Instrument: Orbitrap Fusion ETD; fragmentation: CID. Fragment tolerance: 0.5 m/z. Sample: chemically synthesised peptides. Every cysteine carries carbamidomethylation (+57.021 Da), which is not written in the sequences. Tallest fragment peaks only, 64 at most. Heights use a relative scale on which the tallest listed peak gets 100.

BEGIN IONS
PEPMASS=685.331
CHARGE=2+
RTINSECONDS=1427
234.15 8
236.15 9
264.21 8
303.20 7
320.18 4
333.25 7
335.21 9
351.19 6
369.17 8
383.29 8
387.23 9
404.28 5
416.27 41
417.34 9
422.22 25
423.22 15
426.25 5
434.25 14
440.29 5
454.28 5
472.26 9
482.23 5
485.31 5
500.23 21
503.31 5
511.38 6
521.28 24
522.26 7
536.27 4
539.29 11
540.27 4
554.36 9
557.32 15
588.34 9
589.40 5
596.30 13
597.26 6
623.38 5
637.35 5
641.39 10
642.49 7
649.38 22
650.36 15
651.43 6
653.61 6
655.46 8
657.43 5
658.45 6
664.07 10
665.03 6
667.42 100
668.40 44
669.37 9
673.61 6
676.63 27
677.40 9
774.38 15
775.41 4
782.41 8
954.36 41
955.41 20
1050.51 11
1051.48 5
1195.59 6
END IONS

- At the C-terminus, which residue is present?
  R (arginine).

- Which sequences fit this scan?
  YRFEGEGDIQR
Confidence in the match: firm

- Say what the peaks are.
  320.18 is b2 | 416.27 is y3 | 417.34 is y3 isotope | 588.34 is y5 | 596.30 is b4 | 597.26 is b4 isotope | 676.63 is precursor-18^2+ | 774.38 is y7 | 775.41 is y7 isotope | 782.41 is b6 | 954.36 is b8 | 955.41 is b8 isotope | 1050.51 is y9 | 1051.48 is y9 isotope | 1195.59 is b10

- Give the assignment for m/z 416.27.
  Identity of m/z 416.27: y3 - the last 3 residues (IQR), charge 1+.

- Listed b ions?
  b2, b4, b6, b8 and b10.

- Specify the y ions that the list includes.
  y3, y5, y7 and y9.